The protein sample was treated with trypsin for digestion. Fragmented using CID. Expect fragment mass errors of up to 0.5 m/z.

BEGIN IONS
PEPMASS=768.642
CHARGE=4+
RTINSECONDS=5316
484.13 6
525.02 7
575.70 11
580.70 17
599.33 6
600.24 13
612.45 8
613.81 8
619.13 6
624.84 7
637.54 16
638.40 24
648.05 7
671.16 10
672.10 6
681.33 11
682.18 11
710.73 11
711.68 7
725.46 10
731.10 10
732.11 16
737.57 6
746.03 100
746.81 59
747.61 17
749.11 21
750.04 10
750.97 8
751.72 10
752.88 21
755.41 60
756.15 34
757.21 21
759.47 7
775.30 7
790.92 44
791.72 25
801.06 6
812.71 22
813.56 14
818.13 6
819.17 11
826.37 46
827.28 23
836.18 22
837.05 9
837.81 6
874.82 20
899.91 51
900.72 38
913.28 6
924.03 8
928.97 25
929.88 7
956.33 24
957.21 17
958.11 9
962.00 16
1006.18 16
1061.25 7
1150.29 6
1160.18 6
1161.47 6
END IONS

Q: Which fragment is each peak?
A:
* 624.84 = y10 2+
* 671.16 = y17 3+
* 710.73 = b13 2+
* 737.57 = b14-H2O 2+
* 746.03 = y19 3+ or b14 2+
* 755.41 = y12 2+
* 790.92 = y13 2+
* 826.37 = y14 2+
* 899.91 = y15 2+
* 928.97 = y24 3+
* 962.00 = b18 2+ or y25 3+
* 1006.18 = y17 2+

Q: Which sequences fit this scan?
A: TSVYNALSPQVLM[Oxidation]AAFNVPEDIVHHFR
ID confidence: 0.99

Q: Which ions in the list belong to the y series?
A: y10, y12, y13, y14, y15, y17 and y24.